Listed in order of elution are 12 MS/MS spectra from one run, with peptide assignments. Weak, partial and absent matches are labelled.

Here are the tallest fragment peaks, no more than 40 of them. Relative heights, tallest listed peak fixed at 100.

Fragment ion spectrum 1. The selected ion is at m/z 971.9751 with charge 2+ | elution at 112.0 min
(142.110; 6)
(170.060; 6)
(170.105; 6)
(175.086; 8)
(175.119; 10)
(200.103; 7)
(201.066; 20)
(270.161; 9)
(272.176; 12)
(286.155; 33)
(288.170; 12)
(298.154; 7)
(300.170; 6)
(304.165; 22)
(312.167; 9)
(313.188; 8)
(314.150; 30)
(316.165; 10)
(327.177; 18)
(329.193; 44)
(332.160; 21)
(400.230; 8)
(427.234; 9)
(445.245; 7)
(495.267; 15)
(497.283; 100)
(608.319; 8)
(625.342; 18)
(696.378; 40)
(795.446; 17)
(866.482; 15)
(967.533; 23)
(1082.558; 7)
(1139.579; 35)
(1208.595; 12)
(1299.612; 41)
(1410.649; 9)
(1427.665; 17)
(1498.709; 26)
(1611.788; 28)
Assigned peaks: 175.12 y1+ +R; 329.19 y3+ +PG; 400.23 y4+ +A; 497.28 y5+ +P; 625.34 y6+ +Q; 696.38 y7+ +A; 795.45 y8+ +V; 866.48 y9+ +A; 967.53 y10+ +T; 1082.56 y11+ +D; 1139.58 y12+ +G; 1299.61 y13+ +C[Carbamidomethyl]; 1427.67 y14+ +Q; 1498.71 y15+ +A; 1611.79 y16+ +L; 332.16 b2+ +W[Dioxidation]I; 445.25 b3+ +L; 312.17 y3-NH3+; 608.32 y6-NH3+; 1410.65 y14-NH3+; 314.15 b2-H2O+; 427.23 b3-H2O+; 304.17 a2+; 200.10 AQ internal; 313.19 LAQ internal
Sequence: W[Dioxidation]ILAQC[Carbamidomethyl]GDTAVAQPAPGR
Confidence: 0.80
Other contenders: other (prob. 0.20)

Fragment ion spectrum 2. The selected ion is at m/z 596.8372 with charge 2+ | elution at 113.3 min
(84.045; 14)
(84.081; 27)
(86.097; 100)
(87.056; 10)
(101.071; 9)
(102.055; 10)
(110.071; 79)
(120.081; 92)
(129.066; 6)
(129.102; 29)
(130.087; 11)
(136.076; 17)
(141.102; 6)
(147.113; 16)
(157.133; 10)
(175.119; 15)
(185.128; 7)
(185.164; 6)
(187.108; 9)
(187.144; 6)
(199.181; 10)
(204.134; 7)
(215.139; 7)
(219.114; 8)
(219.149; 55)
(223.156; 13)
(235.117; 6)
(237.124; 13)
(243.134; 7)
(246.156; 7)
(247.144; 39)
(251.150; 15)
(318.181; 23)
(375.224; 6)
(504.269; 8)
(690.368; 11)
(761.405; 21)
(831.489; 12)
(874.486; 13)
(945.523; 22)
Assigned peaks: 147.11 y1+ +K; 375.22 y3+ +VE; 504.27 y4+ +E; 690.37 y6+ +SV; 761.41 y7+ +A; 874.49 y8+ +L; 945.52 y9+ +A; 247.14 b2+ +VF; 318.18 b3+ +A; 129.10 y1-H2O+; 130.09 y1-NH3+; 219.15 a2+; 157.13 AL-CO internal; 185.13 AL internal; 187.11 SV internal; 219.11 FA internal; 84.05 imm(E-H2O); 84.08 imm(K-NH3); 86.10 imm(L/I); 102.06 imm(E); 120.08 imm(F)
Sequence: VFALASVEVEK isolated at M+1
Confidence: 0.99
Source protein: Leucine zipper and CTNNBIP1 domain containing (LZIC, A0A674GVQ5); Species: Taeniopygia guttata

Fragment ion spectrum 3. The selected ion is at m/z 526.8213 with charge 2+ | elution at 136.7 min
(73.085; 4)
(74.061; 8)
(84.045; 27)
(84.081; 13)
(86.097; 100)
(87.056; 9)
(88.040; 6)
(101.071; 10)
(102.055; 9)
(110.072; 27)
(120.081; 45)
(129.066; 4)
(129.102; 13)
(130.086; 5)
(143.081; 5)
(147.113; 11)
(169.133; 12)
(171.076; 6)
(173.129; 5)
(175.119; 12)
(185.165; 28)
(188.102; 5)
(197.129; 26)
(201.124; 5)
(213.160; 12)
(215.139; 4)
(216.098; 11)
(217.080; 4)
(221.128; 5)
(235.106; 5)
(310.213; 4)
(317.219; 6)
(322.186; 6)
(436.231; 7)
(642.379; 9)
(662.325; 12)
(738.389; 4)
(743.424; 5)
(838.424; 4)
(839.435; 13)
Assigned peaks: 147.11 y1+ +K; 317.22 y3+ +GL; 642.38 y6+ +PLD; 743.42 y7+ +T; 197.13 b2+ +[Delta:H(2)C(2)]-LG; 310.21 b3+ +L; 129.10 y1-H2O+; 130.09 y1-NH3+; 169.13 a2+; 74.06 imm(T); 84.08 imm(K-NH3); 86.10 imm(L/I); 88.04 imm(D)
Sequence: [Delta:H(2)C(2)]-LGLTPLDGLK
Confidence: 0.85
Other contenders: other (prob. 0.15)
Precursor error: +0.3 ppm; Source protein: TPD52 like 2 (TPD52L2, A0A674GJN1); Species: Taeniopygia guttata

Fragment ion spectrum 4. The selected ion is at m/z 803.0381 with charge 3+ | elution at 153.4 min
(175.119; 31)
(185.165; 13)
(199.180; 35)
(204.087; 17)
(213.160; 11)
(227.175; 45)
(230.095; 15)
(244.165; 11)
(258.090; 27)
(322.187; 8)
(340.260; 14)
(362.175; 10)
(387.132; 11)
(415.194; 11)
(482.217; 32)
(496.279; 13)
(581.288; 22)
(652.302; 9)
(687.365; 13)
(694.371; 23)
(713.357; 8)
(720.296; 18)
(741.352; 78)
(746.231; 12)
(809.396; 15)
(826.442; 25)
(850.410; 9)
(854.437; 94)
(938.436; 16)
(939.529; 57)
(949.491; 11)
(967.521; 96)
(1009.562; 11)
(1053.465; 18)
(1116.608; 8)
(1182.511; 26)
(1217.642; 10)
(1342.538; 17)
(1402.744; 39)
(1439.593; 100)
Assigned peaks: 175.12 y1+ +R; 322.19 y2+ +F; 482.22 y3+ +C[Carbamidomethyl]; 581.29 y4+ +V; 694.37 y5+ +L; 809.40 y6+ +D; 938.44 y7+ +E; 1053.47 y8+ +D; 1182.51 y9+ +E; 1342.54 y10+ +C[Carbamidomethyl]; 1439.59 y11+ +P; 720.30 y11++; 415.19 b3+ +REE; 741.35 b7+; 854.44 b8+ +L; 967.52 b9+ +L; 652.30 b6-H2O+; 362.18 b7-H2O++; 713.36 a7+; 826.44 a8+; 939.53 a9+; 185.17 LV-CO internal; 199.18 LL-CO internal; 213.16 LV internal; 227.18 LL internal; 230.10 PC[Carbamidomethyl]-CO internal; 258.09 PC[Carbamidomethyl] internal; 387.13 PC[Carbamidomethyl]E internal; 746.23 PC[Carbamidomethyl]EDED internal
Sequence: REEPGTALLPC[Carbamidomethyl]EDEDLVC[Carbamidomethyl]FR isolated at M+1
Confidence: 0.99
Source protein: Adenosine 5'-monophosphoramidase HINT3 (HINT3, A0A674HAW1); Species: Taeniopygia guttata

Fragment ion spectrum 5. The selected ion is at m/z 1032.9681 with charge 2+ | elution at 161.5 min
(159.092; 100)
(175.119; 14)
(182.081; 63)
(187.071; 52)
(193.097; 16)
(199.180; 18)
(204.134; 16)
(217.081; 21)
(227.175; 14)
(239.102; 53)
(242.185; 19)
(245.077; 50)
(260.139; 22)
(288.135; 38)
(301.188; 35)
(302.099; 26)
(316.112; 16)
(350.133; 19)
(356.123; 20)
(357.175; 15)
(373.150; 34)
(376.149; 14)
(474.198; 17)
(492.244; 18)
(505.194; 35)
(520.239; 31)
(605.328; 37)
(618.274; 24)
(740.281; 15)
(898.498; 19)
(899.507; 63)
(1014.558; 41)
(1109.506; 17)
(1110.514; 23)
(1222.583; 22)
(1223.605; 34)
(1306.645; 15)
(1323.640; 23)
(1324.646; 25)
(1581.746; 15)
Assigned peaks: 182.08 y1+ +Y; 239.10 y2+ +G; 740.28 y6+; 242.19 b2+ +LK; 605.33 b5+ +AEY; 1109.51 b9+; 1222.58 b10+ +I; 1323.64 b11+ +T; 350.13 y3-H2O+; 1306.65 b11-NH3+; 302.10 DEG internal; 316.11 ADE internal; 373.15 WAD internal; 376.15 YPD internal; 474.20 TWAD internal; 492.24 KAEY internal; 505.19 EYPD internal; 618.27 PDYEI internal; 159.09 imm(W); 1110.51 b9+ isotope; 1324.65 b11+ isotope
Sequence: LKAEYPDYEITWADEGY isolated at M+2
Confidence: 0.90
Source protein: 14 kDa phosphohistidine phosphatase (PHPT1, B5FXN1); Species: Taeniopygia guttata

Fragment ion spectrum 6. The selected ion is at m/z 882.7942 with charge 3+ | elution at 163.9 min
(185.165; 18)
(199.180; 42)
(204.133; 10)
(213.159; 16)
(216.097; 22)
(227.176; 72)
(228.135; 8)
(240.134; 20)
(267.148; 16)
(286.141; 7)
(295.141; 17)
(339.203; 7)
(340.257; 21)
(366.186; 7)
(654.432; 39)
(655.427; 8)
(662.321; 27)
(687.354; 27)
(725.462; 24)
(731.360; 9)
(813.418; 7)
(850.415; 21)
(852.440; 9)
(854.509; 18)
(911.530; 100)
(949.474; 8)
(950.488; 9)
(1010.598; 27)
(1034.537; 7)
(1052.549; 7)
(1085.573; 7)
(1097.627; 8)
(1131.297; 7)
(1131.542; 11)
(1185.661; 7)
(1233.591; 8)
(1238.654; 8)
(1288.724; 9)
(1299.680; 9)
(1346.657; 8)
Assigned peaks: 654.43 y6+; 725.46 y7+ +A; 854.51 y8+ +E; 911.53 y9+ +G; 1010.60 y10+ +V; 1097.63 y11+ +S; 1299.68 y13+ +DS; 813.42 b7+; 1233.59 b11+; 1346.66 b12+ +L; 731.36 b13++ +D; 286.14 GLD internal
Sequence: KTFGHELSEFGLDSSVGEAPVVAIR isolated at M+1
Confidence: 0.90
Source protein: Protein disulfide-isomerase (PDIA3, H0ZIZ6); Species: Taeniopygia guttata

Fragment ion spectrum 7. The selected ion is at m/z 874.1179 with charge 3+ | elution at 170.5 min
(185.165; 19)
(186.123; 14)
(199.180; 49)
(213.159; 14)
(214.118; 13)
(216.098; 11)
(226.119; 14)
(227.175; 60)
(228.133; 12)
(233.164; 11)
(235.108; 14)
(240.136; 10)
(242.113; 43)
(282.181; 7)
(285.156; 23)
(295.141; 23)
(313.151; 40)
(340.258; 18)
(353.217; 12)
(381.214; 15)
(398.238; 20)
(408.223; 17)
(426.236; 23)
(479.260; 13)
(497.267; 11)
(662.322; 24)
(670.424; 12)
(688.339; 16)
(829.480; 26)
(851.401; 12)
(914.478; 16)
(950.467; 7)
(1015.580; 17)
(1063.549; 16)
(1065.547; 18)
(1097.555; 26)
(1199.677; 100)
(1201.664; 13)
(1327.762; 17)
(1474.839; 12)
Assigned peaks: 670.42 y6+; 1015.58 y9+ +PFT; 1199.68 y11+ +PS; 1327.76 y12+ +K; 1474.84 y13+ +F; 1097.56 y20++; 242.11 b3+ +SGP; 313.15 b4+ +A; 426.24 b5+ +L; 497.27 b6+ +A; 851.40 b17++; 295.14 b4-H2O+; 408.22 b5-H2O+; 479.26 b6-H2O+; 214.12 a3+; 285.16 a4+; 398.24 a5+; 226.12 GPA internal; 282.18 PAL internal; 353.22 PALA internal
Sequence: SGPALAC[Carbamidomethyl]GNAM[Oxidation]VFKPSPFTPISVVR isolated at M+1
Confidence: 0.90
Source protein: Aldehyde dehydrogenase 9 family member A1 (ALDH9A1, H1A3Y9); Species: Taeniopygia guttata

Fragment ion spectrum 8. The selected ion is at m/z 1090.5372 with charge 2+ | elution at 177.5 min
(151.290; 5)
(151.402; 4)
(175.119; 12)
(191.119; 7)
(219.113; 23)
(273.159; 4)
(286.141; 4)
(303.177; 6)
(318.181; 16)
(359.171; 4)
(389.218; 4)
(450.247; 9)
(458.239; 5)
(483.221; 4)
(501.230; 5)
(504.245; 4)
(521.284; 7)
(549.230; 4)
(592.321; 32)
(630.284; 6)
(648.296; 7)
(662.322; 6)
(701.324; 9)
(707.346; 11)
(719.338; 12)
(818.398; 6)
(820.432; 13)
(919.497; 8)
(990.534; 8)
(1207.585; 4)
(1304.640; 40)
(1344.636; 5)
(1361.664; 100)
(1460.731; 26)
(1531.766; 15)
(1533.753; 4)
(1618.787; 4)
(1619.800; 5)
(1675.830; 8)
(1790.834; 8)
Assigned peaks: 175.12 y1+ +R; 303.18 y2+ +Q; 450.25 y3+ +F; 521.28 y4+ +A; 592.32 y5+ +A; 707.35 y6+ +D; 820.43 y7+ +L; 919.50 y8+ +V; 990.53 y9+ +A; 1207.59 y11+ +GC[Carbamidomethyl]; 1304.64 y12+ +P; 1361.66 y13+ +G; 1460.73 y14+ +V; 1531.77 y15+ +A; 1618.79 y16+ +S; 1675.83 y17+ +G; 1790.83 y18+ +D; 219.11 b2+ +FA; 318.18 b3+ +V; 389.22 b4+ +A; 504.25 b5+ +D; 648.30 b7+ +GS; 719.34 b8+ +A; 818.40 b9+ +V; 1344.64 y13-NH3+; 630.28 b7-H2O+; 701.32 b8-H2O+; 191.12 a2+; 286.14 VAD internal; 1619.80 y16+ isotope
Sequence: FAVADGSAVGPGC[Carbamidomethyl]AVLDAAFQR isolated at M+1
Confidence: 0.99
Source protein: Beta-hexosaminidase (HEXA, H0Z1F8); Species: Taeniopygia guttata

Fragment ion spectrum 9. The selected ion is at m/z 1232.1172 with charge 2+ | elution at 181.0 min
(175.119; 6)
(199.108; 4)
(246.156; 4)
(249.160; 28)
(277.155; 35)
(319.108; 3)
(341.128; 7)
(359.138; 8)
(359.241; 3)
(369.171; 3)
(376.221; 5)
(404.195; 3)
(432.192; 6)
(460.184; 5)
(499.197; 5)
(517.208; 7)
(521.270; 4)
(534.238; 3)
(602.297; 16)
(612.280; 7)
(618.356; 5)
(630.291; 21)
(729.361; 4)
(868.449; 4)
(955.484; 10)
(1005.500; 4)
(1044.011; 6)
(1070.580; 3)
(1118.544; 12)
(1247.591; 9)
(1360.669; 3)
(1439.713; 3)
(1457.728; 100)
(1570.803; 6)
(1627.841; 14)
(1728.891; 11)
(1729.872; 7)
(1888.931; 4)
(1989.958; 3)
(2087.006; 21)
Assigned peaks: 175.12 y1+ +R; 246.16 y2+ +A; 359.24 y3+ +L; 618.36 y6+ +STA; 868.45 y8+ +SY; 955.48 y9+ +S; 1118.54 y10+ +Y; 1247.59 y11+ +E; 1360.67 y12+ +L; 1457.73 y13+ +P; 729.36 y13++; 1570.80 y14+ +L; 1627.84 y15+ +G; 1728.89 y16+ +T; 1888.93 y17+ +C[Carbamidomethyl]; 1989.96 y18+ +T; 2087.01 y19+ +P; 1044.01 y19++; 277.16 b2+ +YI; 376.22 b3+ +V; 1005.50 b9+; 1439.71 y13-H2O+; 249.16 a2+; 199.11 PT internal; 319.11 C[Carbamidomethyl]TG internal; 341.13 PTC[Carbamidomethyl]-H2O internal; 359.14 PTC[Carbamidomethyl] internal; 432.19 C[Carbamidomethyl]TGL internal; 460.18 PTC[Carbamidomethyl]T internal; 517.21 PTC[Carbamidomethyl]TG internal; 630.29 PTC[Carbamidomethyl]TGL internal
Sequence: YIVPTC[Carbamidomethyl]TGLPLEYSSYSTALAR isolated at M+1
Confidence: 0.99
Source protein: Uncharacterized protein (VIT2, H0Z847); Species: Taeniopygia guttata

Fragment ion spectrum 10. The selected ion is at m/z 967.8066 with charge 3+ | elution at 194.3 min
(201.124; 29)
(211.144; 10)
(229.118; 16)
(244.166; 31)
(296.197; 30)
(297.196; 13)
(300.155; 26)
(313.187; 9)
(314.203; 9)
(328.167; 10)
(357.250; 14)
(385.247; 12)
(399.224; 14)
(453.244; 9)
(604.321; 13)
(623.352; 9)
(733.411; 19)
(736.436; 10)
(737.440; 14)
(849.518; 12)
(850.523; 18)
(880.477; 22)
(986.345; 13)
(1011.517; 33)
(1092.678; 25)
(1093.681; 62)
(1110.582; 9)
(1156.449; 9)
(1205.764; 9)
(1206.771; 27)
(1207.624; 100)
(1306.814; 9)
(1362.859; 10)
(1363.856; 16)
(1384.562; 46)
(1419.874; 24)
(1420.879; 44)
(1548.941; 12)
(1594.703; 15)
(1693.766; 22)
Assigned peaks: 733.41 y7+; 880.48 y8+ +F; 1011.52 y9+ +M; 1110.58 y10+ +V; 604.32 y11++ +P; 229.12 b2+ +DI; 300.16 b3+ +A; 399.22 b4+ +V; 1384.56 b12+; 1594.70 b14+ +PL; 1693.77 b15+ +V; 201.12 a2+; 211.14 PL internal; 296.20 VPV internal; 328.17 PVM internal
Sequence: DIAVLQC[Carbamidomethyl]HGDC[Carbamidomethyl]DPLVPVMFGSLTVEK isolated at M+1
Confidence: 0.90
Source protein: Acyl-protein thioesterase 1 (LYPLA1, A0A674HNX0); Species: Taeniopygia guttata

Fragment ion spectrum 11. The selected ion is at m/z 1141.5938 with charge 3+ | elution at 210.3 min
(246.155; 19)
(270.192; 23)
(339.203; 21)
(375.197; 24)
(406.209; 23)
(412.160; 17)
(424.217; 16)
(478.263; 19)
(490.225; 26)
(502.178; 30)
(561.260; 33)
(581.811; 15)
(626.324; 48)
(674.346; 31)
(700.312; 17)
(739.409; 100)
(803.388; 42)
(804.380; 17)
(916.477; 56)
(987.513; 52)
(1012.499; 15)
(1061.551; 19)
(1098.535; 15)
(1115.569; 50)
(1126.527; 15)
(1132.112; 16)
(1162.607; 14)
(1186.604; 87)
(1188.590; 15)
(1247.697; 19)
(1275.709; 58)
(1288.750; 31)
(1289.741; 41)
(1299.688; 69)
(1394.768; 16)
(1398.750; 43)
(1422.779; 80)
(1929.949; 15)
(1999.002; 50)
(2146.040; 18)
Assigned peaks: 246.16 y2+ +AR; 375.20 y3+ +E; 490.23 y4+ +D; 561.26 y5+ +A; 674.35 y6+ +L; 803.39 y7+ +E; 916.48 y8+ +L; 987.51 y9+ +A; 1115.57 y10+ +Q; 1186.60 y11+ +A; 1299.69 y12+ +L; 1398.75 y13+ +V; 1999.00 y19+; 2146.04 y20+ +F; 270.19 b2+ +RL; 626.32 b6+; 739.41 b7+ +L; 1162.61 b11+; 581.81 b11++; 1275.71 b12+ +I; 1422.78 b13+ +F; 1061.55 b20++; 1098.54 y10-NH3+; 424.22 PPQT internal; 502.18 PSSDD internal
Sequence: RLPGSDLPPQTIFPSSDDVVLAQALELADEAR isolated at M+2
Confidence: 0.99
Source protein: Ubiquitin thioesterase OTU (YOD1, H0YS37); Species: Taeniopygia guttata

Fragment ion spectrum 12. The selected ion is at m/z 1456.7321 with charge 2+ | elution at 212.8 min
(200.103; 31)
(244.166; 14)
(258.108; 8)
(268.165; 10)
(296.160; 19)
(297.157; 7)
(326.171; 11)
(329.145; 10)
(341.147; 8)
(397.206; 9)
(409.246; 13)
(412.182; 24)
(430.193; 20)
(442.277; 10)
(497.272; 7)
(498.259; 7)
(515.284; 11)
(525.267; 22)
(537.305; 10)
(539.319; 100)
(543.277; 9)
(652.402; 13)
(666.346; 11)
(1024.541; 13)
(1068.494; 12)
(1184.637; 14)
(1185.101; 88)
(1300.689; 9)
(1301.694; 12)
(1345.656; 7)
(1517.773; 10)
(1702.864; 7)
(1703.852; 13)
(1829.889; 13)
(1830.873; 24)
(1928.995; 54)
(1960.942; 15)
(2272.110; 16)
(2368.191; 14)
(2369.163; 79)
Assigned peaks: 244.17 y2+ +PK; 539.32 y5+ +PPT; 652.40 y6+ +L; 1024.54 y9+ +GWE; 1300.69 y11+ +YL; 1702.86 y14+ +WTD; 1960.94 y16+ +Q[Deamidated]E; 2272.11 y19+ +PTI; 2369.16 y20+ +P; 1185.10 y20++; 200.10 b2+ +AQ; 329.15 b3+ +E; 430.19 b4+ +T; 543.28 b5+ +L; 412.18 b4-H2O+; 525.27 b5-H2O+; 515.28 a5+; 258.11 QE internal; 296.16 PPT internal; 409.25 TLPP internal; 1301.69 y11+ isotope
Sequence: AQETLPPTIQ[Deamidated]EWTDYLGWELPPTPK isolated at M+1
Confidence: 0.90
Source protein: MICOS complex subunit MIC13 (MICOS13, H0YQG0); Species: Taeniopygia guttata

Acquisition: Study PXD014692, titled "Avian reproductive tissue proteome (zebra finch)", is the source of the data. The sample originates from Taeniopygia guttata. Recorded for this sample: run type: fraction series; extract: RIPA buffer protein extract, SDS-PAGE in-gel tryptic digest. The peptides result from digestion with trypsin. For these measurements the instrument was Q Exactive and fragmentation was done by HCD.